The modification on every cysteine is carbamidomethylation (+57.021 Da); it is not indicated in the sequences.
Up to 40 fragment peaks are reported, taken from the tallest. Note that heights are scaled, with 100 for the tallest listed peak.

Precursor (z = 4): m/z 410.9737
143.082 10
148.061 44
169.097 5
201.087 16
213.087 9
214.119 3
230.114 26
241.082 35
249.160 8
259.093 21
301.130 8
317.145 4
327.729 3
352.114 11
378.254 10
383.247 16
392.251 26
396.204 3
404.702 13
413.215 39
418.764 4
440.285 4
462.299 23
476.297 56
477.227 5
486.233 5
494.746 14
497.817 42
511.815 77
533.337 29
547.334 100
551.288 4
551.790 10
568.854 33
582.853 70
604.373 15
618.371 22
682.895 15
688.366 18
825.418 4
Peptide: KRRAVATPAAAAAEEE
Chance of being right: 0.99
PTMs: none
Chemical formula: C68H117N23O24
Precursor error: +0.9 ppm
Share of listed intensity explained: 56%
Species: Mus musculus
Neutral mass: 1639.866 Da
Annotated peaks: 148.06 [y1+]; 392.25 [b7++]; 476.30 [b9++]; 511.82 [b10++]; 547.33 [b11++]; 582.85 [b12++]; 618.37 [b13++]; 682.90 [b14++]; 259.09 [y2-H2O+]; 383.25 [b7-H2O++]; 143.08 [int. AA]; 169.10 [int. PA]; 201.09 [int. AE]; 214.12 [int. AAA]

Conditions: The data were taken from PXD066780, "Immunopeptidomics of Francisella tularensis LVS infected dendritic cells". The study identifies MHC class II peptides from Francisella tularensis presented by mouse bone marrow-derived dendritic cells infected with the LVS strain or its dsbA deletion mutant, with lipopolysaccharide-stimulated uninfected cells as controls. It also compares the proteomes of in vitro cultured LVS and LVS dsbA mutant bacteria by label-free quantitation. Prep note: protease digestion skipped. These spectra were measured on Q Exactive.